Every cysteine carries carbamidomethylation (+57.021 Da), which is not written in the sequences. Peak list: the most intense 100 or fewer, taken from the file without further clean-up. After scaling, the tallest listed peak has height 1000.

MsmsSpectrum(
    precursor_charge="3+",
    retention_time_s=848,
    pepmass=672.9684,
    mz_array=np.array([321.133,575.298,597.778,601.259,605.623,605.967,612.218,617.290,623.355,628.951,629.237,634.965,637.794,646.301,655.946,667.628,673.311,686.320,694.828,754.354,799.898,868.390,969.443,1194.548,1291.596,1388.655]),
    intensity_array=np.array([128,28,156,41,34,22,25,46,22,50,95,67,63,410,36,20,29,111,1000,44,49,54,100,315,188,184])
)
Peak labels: 617.290 y5+; 754.354 y6+; 868.390 y7+; 969.443 y8+; 1194.548 y10+; 597.778 y10++; 1291.596 y11+; 646.301 y11++; 1388.655 y12+; 694.828 y12++; 799.898 y14++; 629.237 b5+; 637.794 y11-NH3++; 686.320 y12-NH3++; 321.133 b3-H3PO4+; 612.218 b5-NH3+
Candidates, best first:
#1 NHS(ph)PLPPPQTNHEEPSR: high, 99%
Calculated monoisotopic mass: 2015.8851 Da
Precursor mass error: -0.8 ppm
Explained intensity: 89%
Cleavages seen: 8 of 16
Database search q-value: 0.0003
Neutral mass: 2015.883 Da

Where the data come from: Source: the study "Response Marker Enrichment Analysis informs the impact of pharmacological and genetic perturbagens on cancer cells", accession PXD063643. This sample is of Homo sapiens origin. This study builds and validates an enrichment method, Response Marker Enrichment Analysis, for inferring the effects of drugs on cancer cells from proteomics data. In this phosphoproteomics set, three acute myeloid leukaemia cell lines (P31/FUJ, MV4-11, HL-60) were treated with cytarabine for 2, 6 or 24 hours or left as controls, in triplicate, to build compound activity marker signatures. The protein sample was treated with trypsin for digestion. Note that the instrument was Q Exactive.